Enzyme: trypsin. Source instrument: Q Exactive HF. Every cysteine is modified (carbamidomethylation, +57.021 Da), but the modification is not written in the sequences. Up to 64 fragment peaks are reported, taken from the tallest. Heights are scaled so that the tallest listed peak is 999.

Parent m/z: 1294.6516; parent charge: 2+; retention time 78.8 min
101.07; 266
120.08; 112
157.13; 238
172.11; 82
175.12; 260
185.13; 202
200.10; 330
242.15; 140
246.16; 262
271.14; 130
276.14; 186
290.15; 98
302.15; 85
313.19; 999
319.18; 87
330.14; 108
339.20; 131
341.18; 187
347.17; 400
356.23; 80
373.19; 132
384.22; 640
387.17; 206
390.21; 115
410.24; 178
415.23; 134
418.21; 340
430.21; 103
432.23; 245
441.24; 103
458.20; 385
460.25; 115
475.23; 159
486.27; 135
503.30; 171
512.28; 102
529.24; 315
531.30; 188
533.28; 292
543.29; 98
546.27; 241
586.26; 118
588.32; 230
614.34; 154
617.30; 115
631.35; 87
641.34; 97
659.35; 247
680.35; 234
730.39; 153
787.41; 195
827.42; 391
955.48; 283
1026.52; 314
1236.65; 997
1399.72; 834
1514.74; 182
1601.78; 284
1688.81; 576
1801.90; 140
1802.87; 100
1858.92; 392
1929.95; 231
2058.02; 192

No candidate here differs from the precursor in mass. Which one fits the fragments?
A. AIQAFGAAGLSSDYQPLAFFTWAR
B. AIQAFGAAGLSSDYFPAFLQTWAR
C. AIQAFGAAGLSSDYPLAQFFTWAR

The peptide is AIQAFGAAGLSSDYPLAQFFTWAR (C). Matched b and y ions by option: 23 for A, 21 for B and 25 for C.

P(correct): 99%
Ion assignments: 175.12 [y1] | 246.16 [y2] | 432.23 [y3] | 533.28 [y4] | 680.35 [y5] | 827.42 [y6] | 955.48 [y7] | 1026.52 [y8] | 1236.65 [y10] | 1399.72 [y11] | 1514.74 [y12] | 1601.78 [y13] | 1688.81 [y14] | 1801.90 [y15] | 1858.92 [y16] | 1929.95 [y17] | 2058.02 [y19] | 185.13 [b2] | 313.19 [b3] | 384.22 [b4] | 531.30 [b5] | 588.32 [b6] | 659.35 [b7] | 730.39 [b8] | 787.41 [b9] | 641.34 [b7-H2O] | 157.13 [a2] | 356.23 [a4] | 503.30 [a5] | 631.35 [a7] | 172.11 [QA-CO internal] | 200.10 [QA internal] | 242.15 [IQ internal] | 276.14 [QF internal] | 347.17 [QAF internal] | 410.24 [PLAQ internal] | 460.25 [IQAF internal] | 101.07 [Imm-Q] | 120.08 [Imm-F]